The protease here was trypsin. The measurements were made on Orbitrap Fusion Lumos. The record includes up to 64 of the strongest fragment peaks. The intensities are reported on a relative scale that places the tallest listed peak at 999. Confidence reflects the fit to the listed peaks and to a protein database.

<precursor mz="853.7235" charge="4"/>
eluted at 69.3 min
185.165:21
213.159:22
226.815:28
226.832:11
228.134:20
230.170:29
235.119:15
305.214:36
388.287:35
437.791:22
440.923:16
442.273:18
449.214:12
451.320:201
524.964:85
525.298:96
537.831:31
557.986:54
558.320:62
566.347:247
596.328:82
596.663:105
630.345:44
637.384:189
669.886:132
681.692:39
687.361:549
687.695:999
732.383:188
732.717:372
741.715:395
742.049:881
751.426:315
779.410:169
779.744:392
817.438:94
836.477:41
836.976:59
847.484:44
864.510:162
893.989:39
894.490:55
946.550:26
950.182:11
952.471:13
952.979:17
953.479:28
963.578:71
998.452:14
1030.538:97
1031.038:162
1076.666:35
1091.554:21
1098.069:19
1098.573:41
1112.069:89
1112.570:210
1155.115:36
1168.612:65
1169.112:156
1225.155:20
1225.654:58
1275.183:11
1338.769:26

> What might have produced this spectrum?
[TMTpro]-HK[TMTpro]AEYTPHVDTGDYIIVLNADK[TMTpro]
P(correct): 99%

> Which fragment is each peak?
451.320 -> y1 | 566.347 -> y2 | 637.384 -> y3 | 751.426 -> y4 | 864.510 -> y5 | 963.578 -> y6 | 1076.666 -> y7 | 442.273 -> b1 | 437.791 -> b2++ | 537.831 -> b4++ | 1338.769 -> b6 | 669.886 -> b6++ | 524.964 -> b8+++ | 836.477 -> b9++ | 557.986 -> b9+++ | 893.989 -> b10++ | 596.328 -> b10+++ | 1030.538 -> b13++ | 687.361 -> b13+++ | 1112.069 -> b14++ | 741.715 -> b14+++ | 1168.612 -> b15++ | 779.410 -> b15+++ | 1225.155 -> b16++ | 847.484 -> y5-NH3 | 946.550 -> y6-NH3 | 185.165 -> internal IV-CO | 213.159 -> internal IV | 228.134 -> internal LN | 235.119 -> internal PH | 449.214 -> internal PHVD | 305.214 -> tag ion | 525.298 -> b8+++ iso1 | 558.320 -> b9+++ iso1 | 596.663 -> b10+++ iso1 | 687.695 -> b13+++ iso1 | 742.049 -> b14+++ iso1 | 779.744 -> b15+++ iso1 | 836.976 -> b9++ iso1 | 894.490 -> b10++ iso1 | 1031.038 -> b13++ iso1 | 1112.570 -> b14++ iso1 | 1169.112 -> b15++ iso1

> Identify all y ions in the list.
y1, y2, y3, y4, y5, y6 and y7.